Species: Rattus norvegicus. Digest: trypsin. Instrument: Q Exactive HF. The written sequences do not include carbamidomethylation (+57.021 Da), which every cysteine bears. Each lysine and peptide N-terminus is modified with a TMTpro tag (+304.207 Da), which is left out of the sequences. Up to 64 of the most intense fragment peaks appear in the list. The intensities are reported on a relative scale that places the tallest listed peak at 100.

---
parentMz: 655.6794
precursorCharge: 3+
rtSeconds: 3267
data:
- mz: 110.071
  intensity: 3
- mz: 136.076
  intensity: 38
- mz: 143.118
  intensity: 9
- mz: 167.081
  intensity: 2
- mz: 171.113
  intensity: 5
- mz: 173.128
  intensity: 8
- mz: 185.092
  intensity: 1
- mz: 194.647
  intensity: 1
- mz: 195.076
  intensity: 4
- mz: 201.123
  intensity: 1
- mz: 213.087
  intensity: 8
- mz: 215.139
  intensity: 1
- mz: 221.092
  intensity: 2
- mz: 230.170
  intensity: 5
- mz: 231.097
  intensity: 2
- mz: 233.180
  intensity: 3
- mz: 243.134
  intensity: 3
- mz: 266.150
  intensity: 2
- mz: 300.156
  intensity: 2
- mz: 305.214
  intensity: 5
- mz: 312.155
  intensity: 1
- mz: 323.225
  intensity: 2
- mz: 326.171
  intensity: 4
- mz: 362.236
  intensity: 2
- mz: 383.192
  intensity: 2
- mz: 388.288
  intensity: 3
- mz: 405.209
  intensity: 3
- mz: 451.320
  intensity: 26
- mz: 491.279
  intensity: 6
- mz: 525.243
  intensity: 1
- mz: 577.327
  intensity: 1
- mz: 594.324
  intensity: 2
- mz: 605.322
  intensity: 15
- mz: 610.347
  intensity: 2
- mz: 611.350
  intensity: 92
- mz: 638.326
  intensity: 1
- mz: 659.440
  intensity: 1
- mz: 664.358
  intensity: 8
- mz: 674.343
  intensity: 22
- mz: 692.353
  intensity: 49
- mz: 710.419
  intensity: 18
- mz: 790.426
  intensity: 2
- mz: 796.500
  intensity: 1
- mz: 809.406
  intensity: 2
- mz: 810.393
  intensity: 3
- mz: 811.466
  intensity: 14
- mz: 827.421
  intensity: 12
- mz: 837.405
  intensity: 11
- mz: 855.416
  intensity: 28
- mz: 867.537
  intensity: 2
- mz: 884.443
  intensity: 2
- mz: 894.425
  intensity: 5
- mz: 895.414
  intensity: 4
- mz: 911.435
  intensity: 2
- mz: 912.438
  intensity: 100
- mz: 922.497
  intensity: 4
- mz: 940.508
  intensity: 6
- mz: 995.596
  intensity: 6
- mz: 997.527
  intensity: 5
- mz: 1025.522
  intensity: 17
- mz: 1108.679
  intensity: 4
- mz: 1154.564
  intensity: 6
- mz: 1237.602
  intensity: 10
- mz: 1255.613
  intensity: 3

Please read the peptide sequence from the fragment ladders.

The precursor at m/z 655.6794 with charge 3+ has a neutral mass of 1964.016 Da.

y series, reading in from the C-terminus, initial value water plus a proton (19.018):
y1 451.320: +432.302 = K(+304.21)
y2 611.350: +160.030 = C(+57.02)
y3 710.419: +99.069 = V
y4 811.466: +101.047 = T
y5 940.508: +129.042 = E
Spacing between the final y ion and MH+: 1024.52 = a gap that this step does not resolve

The b series is read from the N-terminus and starts from a proton (1.007):
b1 362.236: +361.229 = G with the terminal +304.21
b2 491.279: +129.043 = E
b3 605.322: +114.043 = N
b4 692.353: +87.031 = S
b5 855.416: +163.063 = Y
b6 912.438: +57.022 = G
b7 1025.522: +113.084 = L/I
b8 1154.564: +129.042 = E
b9 1255.613: +101.049 = T
MH+ less water exceeds the last b ion by 691.40, corresponding to a gap that this step does not resolve

This spectrum was matched to GENSYGLETVCK, which has a computed mass of 1964.017 Da. The mass differences alone cannot distinguish L from I.

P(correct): 99%
What each peak is: Imm-Y (136.076) | int. GL-28 (143.118) | int. GL (171.113) | int. TV-28 (173.128) | int. TV (201.123) | int. ET-18 (213.087) | int. LE-28 (215.139) | int. YG (221.092) | int. ET (231.097) | int. LE (243.134) | int. GLE (300.156) | intact tag (305.214) | b1 (362.236) | y1 (451.320) | b2 (491.279) | a3 (577.327) | y2-17 (594.324) | b3 (605.322) | y2 (611.350) | a4 (664.358) | b4-18 (674.343) | b4 (692.353) | y3 (710.419) | y4 (811.466) | a5 (827.421) | b5-18 (837.405) | b5 (855.416) | a6 (884.443) | b6-18 (894.425) | b6-17 (895.414) | b6 (912.438) | y5-18 (922.497) | y5 (940.508) | a7 (997.527) | b7 (1025.522) | b8 (1154.564) | b9-18 (1237.602) | b9 (1255.613)